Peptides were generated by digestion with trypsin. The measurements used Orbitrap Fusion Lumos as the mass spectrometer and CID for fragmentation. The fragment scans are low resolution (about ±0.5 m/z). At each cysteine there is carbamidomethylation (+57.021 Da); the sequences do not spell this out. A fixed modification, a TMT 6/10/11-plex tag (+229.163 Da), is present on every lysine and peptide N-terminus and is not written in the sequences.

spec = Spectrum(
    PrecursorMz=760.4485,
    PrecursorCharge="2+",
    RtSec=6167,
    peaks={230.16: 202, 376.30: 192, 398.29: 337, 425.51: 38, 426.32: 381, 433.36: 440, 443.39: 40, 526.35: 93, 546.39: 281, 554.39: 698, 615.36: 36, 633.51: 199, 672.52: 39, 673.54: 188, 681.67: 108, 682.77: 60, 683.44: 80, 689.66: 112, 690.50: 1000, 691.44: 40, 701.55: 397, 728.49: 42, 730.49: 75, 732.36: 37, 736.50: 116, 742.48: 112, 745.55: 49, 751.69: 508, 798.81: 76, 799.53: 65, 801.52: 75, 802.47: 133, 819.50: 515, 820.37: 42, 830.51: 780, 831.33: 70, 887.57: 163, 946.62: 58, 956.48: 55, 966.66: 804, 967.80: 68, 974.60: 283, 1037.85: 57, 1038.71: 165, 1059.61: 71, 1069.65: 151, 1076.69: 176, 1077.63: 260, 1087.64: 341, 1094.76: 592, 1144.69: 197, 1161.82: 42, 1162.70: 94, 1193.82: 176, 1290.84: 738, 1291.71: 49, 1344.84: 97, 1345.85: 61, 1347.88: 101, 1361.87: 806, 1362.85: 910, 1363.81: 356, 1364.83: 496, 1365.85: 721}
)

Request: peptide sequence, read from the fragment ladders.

The precursor ion at m/z 760.4485 carries charge 2+, so its neutral mass is 1518.882 Da.

y ions read from the C-terminal end; the starting point is water plus a proton (19.018):
y1 376.30: +357.28 = K(+229.16)
y2 433.36: +57.06 = G
y3 546.39: +113.03 = L/I
y4 633.51: +87.12 = S
y5 690.50: +56.99 = G
y6 819.50: +129.00 = E
y7 966.66: +147.16 = F
y8 1094.76: +128.10 = Q
y9 1193.82: +99.06 = V
Interval from the last y ion to the full peptide (MH+): 326.07 = P with the terminal +229.16

b-ion series, N-terminus onward, starting at 1.007 (a proton):
b2 426.32: +425.31 = a gap, perhaps P + V, after taking off the terminal +229.16
b3 554.39: +128.07 = Q
b4 701.55: +147.16 = F
b5 830.51: +128.96 = E
b6 887.57: +57.06 = G
b7 974.60: +87.03 = S
b8 1087.64: +113.04 = L/I
b9 1144.69: +57.05 = G
From the final b ion to the full peptide (MH+, water subtracted): 357.19 = K(+229.16)

The matching peptide is PVQFEGSLGK; 1518.881 Da is its calculated mass. The steps do not tell L from I, so the letters chosen there are not shown by the ladders.

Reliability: 0.99
Labelled peaks: 690.50 (y5), 966.66 (y7), 830.51 (b5), 554.39 (b3), 1094.76 (y8), 819.50 (y6), 751.69 (parent-H2O++), 433.36 (y2), 701.55 (b4), 426.32 (b2), 1087.64 (b8), 398.29 (a2), 974.60 (b7), 546.39 (y3), 1077.63 (y8-NH3), 633.51 (y4), 1144.69 (b9), 376.30 (y1), 673.54 (a4 or y5-NH3), 1193.82 (y9), 1076.69 (y8-H2O), 887.57 (b6), 1069.65 (b8-H2O), 802.47 (y6-NH3), 526.35 (a3), 683.44 (b4-H2O), 801.52 (y6-H2O), 1059.61 (a8), 831.33 (b5 isotope), 967.80 (y7 isotope), 946.62 (a7), 956.48 (b7-H2O), 820.37 (y6 isotope), 691.44 (y5 isotope), 672.52 (y5-H2O)